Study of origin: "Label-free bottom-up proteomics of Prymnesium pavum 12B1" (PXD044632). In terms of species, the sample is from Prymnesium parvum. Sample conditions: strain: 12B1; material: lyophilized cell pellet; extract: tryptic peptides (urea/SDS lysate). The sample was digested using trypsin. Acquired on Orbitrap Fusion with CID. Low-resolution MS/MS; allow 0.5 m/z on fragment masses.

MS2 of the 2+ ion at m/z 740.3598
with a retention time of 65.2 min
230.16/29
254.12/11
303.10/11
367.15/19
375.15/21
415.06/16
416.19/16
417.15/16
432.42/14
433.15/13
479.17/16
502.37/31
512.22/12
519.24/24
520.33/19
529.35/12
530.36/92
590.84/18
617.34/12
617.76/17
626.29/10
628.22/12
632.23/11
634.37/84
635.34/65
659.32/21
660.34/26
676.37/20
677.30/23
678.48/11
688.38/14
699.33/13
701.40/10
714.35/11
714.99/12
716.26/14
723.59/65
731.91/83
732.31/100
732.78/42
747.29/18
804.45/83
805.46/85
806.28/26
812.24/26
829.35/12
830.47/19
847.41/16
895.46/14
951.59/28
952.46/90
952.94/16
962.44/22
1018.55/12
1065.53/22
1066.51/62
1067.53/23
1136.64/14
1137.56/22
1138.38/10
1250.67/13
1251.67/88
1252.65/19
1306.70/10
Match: TQNANFGIDSSGIR, very strong
Modified residues: none | Theoretical neutral mass: 1478.7114 Da | Error: -4.3 ppm | Explained intensity: 29% | Bond coverage: 9 of 13 | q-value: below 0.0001 | Species: Prymnesium parvum | Order not fixed by the main ion series: T1-Q2, S11-R14
Explained peaks: 230.16: b2, 432.42: y4, 512.22: b5-NH3, 519.24: y5, 529.35: b5, 617.34: y6-NH3, 634.37: y6, 659.32: b6-NH3, 676.37: b6, 716.26: b7-NH3, 732.31: p-NH3^2, 747.29: y7, 804.45: y8, 829.35: b8-NH3, 951.59: y9, 1065.53: y10, 1136.64: y11, 1250.67: y12